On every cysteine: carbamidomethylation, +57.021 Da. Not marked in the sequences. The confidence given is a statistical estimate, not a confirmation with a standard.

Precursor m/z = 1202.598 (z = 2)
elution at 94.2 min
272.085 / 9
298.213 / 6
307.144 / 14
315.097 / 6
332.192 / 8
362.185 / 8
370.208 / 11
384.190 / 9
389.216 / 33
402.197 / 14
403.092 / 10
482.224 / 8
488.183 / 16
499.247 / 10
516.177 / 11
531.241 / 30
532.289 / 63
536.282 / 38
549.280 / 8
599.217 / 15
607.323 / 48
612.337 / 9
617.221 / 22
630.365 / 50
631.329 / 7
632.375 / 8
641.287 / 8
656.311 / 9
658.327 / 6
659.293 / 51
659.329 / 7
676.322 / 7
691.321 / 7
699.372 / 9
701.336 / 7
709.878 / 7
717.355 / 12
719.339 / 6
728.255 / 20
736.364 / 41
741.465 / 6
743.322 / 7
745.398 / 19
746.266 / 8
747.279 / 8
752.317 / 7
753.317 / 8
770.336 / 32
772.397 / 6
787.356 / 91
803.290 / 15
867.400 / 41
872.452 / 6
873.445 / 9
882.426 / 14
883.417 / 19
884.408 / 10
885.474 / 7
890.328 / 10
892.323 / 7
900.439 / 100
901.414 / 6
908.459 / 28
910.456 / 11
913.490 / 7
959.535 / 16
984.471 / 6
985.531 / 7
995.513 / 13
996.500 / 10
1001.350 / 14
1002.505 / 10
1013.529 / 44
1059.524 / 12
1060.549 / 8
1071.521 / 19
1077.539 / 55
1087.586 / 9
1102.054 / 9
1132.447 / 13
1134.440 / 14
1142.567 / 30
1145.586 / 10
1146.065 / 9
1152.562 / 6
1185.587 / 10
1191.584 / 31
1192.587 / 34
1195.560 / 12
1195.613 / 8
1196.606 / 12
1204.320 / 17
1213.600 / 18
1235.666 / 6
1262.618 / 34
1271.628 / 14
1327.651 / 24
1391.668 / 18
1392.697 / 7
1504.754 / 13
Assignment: NSSIEQQILEANPIMEAFGNAK - 99%
Matched intensity: 58% | Order not fixed by the main ion series: S3-I4, P13-I14, N20-K22
Fragment matches:
272.085	b3-NH3+
332.192	y3+
370.208	int. QQI
384.190	b4-H2O+
389.216	y4+
402.197	b4+
499.247	int. IEQQ
531.241	b5+
536.282	y5+
607.323	y6+
641.287	b6-H2O+
659.293	b6+
719.339	y7-NH3+
736.364	y7+
770.336	b7-NH3+
787.356	b7+
867.400	y8+
872.452	a8+
873.445	y16++
882.426	b8-H2O+
883.417	b8-NH3+
900.439	b8+
985.531	a9+
995.513	b9-H2O+
996.500	b9-NH3+
1013.529	b9+
1059.524	y10-H2O+
1077.539	y10+
1102.054	y20++
1142.567	b10+
1145.586	y21++
1191.584	y11+
1192.587	y11+ isotope
1195.613	b11-H2O+
1213.600	b11+
1262.618	y12+
1327.651	b12+
1391.668	y13+
1504.754	y14+

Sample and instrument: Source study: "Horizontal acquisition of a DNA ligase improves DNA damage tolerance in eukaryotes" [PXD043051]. The sample analysed here came from Adineta vaga. The sample: material: whole animal soluble protein extract. Digestion of the proteins employed trypsin. Mass spectrometer used: timsTOF Pro.